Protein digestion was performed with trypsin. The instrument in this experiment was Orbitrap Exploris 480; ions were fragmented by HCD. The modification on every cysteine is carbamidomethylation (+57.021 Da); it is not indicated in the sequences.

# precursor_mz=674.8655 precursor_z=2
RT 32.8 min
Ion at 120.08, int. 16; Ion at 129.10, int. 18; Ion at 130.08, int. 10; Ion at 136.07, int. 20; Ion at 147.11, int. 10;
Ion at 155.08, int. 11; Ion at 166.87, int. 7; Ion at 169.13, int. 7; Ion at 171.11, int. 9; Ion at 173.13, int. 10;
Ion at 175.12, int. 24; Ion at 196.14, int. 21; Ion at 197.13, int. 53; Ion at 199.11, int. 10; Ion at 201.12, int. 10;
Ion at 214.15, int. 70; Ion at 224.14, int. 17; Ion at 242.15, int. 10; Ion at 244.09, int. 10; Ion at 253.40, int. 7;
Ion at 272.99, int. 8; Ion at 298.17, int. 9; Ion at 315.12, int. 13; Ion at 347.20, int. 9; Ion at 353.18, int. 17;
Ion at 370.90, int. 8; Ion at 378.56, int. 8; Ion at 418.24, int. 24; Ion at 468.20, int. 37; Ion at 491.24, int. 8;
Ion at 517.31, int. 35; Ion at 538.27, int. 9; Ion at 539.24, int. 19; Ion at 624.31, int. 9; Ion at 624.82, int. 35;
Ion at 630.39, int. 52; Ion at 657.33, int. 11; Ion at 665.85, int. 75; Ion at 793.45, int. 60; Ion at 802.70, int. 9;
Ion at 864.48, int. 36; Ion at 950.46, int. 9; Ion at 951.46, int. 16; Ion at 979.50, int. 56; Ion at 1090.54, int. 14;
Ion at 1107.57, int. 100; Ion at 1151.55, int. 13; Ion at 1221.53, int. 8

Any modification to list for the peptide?
No, nothing to report.

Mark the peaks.
y1 175.12
y3 347.20
y4 418.24
y5 517.31
y6 630.39
y7 793.45
y8 864.48
y9 979.50
y10 1107.57
b2 242.15
y10-NH3 1090.54
b2-H2O 224.14
b3-NH3 353.18
b4-NH3 468.20
b5-NH3 539.24
a2 214.15
prec-H2O++ 665.85
int. VA 171.11
int. QD 244.09
int. QDA 315.12
immonium Y 136.07

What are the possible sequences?
QIQDAYIVAATR (near certain, 99%)

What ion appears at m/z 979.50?
It is y9 at m/z 979.50: the last 9 residues (DAYIVAATR), charge 1+.

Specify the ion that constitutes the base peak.
m/z 1107.57 is assigned as y10, that is, the last 10 residues (QDAYIVAATR), charge 1+.

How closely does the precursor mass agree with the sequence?
The calculated value is m/z 674.8646, and the resulting error is +1.3 ppm.

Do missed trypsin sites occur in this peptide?
None were missed.